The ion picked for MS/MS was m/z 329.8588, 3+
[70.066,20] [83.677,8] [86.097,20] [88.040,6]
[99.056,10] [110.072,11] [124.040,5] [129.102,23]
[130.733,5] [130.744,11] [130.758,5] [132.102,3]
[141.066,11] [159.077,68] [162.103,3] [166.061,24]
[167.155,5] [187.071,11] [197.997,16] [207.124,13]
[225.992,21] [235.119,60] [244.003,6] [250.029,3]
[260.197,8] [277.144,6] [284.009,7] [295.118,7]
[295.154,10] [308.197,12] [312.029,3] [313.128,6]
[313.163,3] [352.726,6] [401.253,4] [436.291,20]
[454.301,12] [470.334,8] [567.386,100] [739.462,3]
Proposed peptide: DAPHPPLKI (near certain)
Calculated monoisotopic mass: 986.5549 Da | Mass error: -0.3 ppm | From protein: Ornithine decarboxylase antizyme 1 (OAZ1, P54368) | Species: Homo sapiens | Observed mass: 986.555 Da
Fragment annotation: 567.386 y5; 159.077 a2; 235.119 internal PH; 70.066 P immonium; 436.291 internal PPLK; 86.097 L/I immonium; 207.124 internal PH-CO; 308.197 internal PPL; 110.072 H immonium; 187.071 b2; 260.197 y2; 470.334 y4; 352.726 y6++; 88.040 a1; 401.253 y7++; 132.102 y1

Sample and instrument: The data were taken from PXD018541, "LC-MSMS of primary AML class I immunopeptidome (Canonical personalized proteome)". The sample analysed here came from Homo sapiens. Sample details: material: leukemic blasts; clinical group: acute myeloid leukemia; extract: MHC class I peptides. The workflow contained no protease digestion step. Measured on Q Exactive HF.